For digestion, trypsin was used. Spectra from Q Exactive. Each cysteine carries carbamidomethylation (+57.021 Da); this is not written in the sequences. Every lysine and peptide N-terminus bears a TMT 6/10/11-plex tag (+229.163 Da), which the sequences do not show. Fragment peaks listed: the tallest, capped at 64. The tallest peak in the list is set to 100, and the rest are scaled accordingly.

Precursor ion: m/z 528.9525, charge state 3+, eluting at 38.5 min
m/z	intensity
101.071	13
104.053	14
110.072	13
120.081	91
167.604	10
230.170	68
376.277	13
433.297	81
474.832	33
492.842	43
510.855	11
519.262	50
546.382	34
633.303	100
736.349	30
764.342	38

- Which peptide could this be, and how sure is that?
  {"SSDNMFQIGK": "confident"}

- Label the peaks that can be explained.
  101.071 imm. Q, 104.053 imm. M, 120.081 imm. F, 230.170 whole tag, 376.277 y1+, 433.297 y2+, 519.262 b3+, 546.382 y3+, 633.303 b4+, 736.349 a5+, 764.342 b5+